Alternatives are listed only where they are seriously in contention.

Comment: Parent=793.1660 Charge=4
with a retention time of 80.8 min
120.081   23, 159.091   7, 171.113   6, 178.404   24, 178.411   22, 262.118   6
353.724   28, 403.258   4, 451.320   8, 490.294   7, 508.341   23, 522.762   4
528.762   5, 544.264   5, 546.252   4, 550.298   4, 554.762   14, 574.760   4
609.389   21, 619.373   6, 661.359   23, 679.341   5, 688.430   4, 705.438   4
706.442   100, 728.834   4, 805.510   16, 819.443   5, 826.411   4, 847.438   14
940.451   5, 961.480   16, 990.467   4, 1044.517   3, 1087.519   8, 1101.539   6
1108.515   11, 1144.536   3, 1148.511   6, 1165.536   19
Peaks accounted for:
  451.320 y1 +K(tmtpro)
  508.341 y2 +G
  609.389 y3 +T
  706.442 y4 +P
  353.724 y4++
  805.510 y5 +V
  403.258 y5++
  490.294 b2 +(tmtpro)-GQ
  661.359 b4 +GN
  847.438 b5 +W
  961.480 b6 +N
  1108.515 b7 +M(ox)
  1165.536 b8 +G
  688.430 y4-H2O
  1044.517 b7-CH4SO
  1101.539 b8-CH4SO
  1148.511 b8-NH3
  819.443 a5
  171.113 internal GL
  262.118 internal FN
  550.298 internal PPGGLQ
  120.081 imm. F
  159.091 imm. W
Leading candidate: (tmtpro)-GQGNWNM(ox)GPPGGLQEFNFIVPTGK(tmtpro) (0.90)
Chemical formula: C131[13C]14H219N33[15N]4O40S | Theoretical neutral mass: 3168.6312 Da | Error: +1.2 ppm | Bonds covered: 11 of 23 | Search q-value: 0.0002 | Measured neutral mass: 3168.635 Da

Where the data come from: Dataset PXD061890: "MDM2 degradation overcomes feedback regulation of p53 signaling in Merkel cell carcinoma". organism=Homo sapiens. The digest was prepared with trypsin. Peptides were fragmented with HCD and the spectra were recorded on Orbitrap Fusion Lumos.